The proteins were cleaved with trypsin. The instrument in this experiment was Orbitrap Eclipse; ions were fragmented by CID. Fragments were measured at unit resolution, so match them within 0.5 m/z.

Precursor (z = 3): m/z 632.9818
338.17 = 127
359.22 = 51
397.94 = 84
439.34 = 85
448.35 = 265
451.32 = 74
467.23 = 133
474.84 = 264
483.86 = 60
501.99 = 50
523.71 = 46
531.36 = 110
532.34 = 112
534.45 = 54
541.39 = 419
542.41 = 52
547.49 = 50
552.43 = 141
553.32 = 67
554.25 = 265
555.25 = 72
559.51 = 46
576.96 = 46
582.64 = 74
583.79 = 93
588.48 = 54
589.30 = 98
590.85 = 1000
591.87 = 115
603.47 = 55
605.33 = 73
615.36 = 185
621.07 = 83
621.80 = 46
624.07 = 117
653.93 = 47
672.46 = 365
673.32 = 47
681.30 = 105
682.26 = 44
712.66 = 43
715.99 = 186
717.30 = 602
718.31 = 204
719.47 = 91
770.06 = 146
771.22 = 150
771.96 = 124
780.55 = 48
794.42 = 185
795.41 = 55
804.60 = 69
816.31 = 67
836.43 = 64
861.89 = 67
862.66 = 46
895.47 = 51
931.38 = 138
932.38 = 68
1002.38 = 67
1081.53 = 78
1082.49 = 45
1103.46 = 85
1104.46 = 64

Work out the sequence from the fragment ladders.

Precursor m/z = 632.9818, charge = 3+, neutral mass = 1895.924 Da.

Reading from the C-terminal end, the y series starts at water plus a proton (19.018):
y2 338.17: +319.15 = a gap, perhaps R + Y
y3 467.23: +129.06 = E
y4 554.25: +87.02 = S
y5 717.30: +163.05 = Y
y6 816.31: +99.01 = V
y7 931.38: +115.07 = D
y8 1002.38: +71.00 = A
y9 1103.46: +101.08 = T
MH+ exceeds the last y ion by 793.47, corresponding to a gap, perhaps G + K(+304.21), after taking off the terminal +304.21

Take a proton (1.007) as the start and read the b series from the N-terminus:
b 681.30: +680.29 = residues left unassigned
b 794.42: +113.12 = L/I
b 895.47: +101.05 = T
b 1081.53: +186.06 = a gap, perhaps W, or A + D, or E + G, or S + V

Partial sequence: [680.29 Da]LTADVYSE[319.15 Da]. I and L are not distinguished.

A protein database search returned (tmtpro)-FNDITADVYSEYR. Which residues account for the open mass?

(tmtpro)-FND weighs 680.345, for the gap of 680.29.
YR weighs 319.164, for the gap of 319.15.
The peptide's calculated mass is 1895.923 Da.

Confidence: 0.99
Ions assigned:
m/z 338.17: y2
m/z 359.22: y5^2
m/z 397.94: b4^2
m/z 448.35: b5^2
m/z 467.23: y3
m/z 474.84: b6-18^2
m/z 483.86: b6^2
m/z 532.34: b7-18^2
m/z 541.39: b7^2
m/z 552.43: y9^2
m/z 554.25: y4
m/z 555.25: y4 isotope
m/z 590.85: b8^2
m/z 672.46: b9^2
m/z 681.30: b3
m/z 682.26: b3 isotope
m/z 715.99: b10^2
m/z 717.30: y5
m/z 718.31: y5 isotope
m/z 780.55: b11^2
m/z 794.42: b4
m/z 795.41: b4 isotope
m/z 816.31: y6
m/z 861.89: b12^2
m/z 895.47: b5
m/z 931.38: y7
m/z 932.38: y7 isotope
m/z 1002.38: y8
m/z 1081.53: b7
m/z 1082.49: b7 isotope
m/z 1103.46: y9
m/z 1104.46: y9 isotope